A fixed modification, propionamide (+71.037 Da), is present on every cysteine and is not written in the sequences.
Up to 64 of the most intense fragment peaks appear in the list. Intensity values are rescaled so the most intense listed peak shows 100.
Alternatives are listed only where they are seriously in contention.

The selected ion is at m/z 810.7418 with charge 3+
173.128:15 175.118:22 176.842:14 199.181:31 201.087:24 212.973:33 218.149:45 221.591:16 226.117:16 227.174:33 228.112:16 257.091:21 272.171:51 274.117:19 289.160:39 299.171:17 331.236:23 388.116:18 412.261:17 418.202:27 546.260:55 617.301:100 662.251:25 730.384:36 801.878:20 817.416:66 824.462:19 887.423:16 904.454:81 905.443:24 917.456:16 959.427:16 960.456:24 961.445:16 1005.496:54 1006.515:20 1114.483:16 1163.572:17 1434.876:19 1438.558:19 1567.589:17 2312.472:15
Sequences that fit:
1. ILANLEQGLAEDGTTSSIAQENR, 0.99
Molecular formula: C100H168N30O40 | Intensity explained: 53% | Bonds covered: 12 of 22 | Protein: Trafficking protein particle complex subunit 12 (TRAPPC12, A6QLC8) | Measured neutral mass: 2429.204 Da | Order taken from the database: A3-N4, L5-D12, G13-T14
Annotation: [(617.30, "y5"), (904.45, "y8"), (817.42, "y7"), (546.26, "y4"), (1005.50, "y9"), (289.16, "y2"), (730.38, "y6"), (227.17, "b2"), (199.18, "a2"), (418.20, "y3"), (201.09, "internal AE"), (175.12, "y1"), (299.17, "internal LAN"), (1163.57, "y11"), (412.26, "b4"), (887.42, "y8-NH3")]

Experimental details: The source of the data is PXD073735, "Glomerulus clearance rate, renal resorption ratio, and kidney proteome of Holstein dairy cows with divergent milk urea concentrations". The analysed material came from Bos taurus. Conditions of this sample: strain: German Holstein; material: kidney cortex and medulla; medium: total mixed ration, 15% crude protein. The proteins were cleaved with trypsin. Recorded on Q Exactive HF.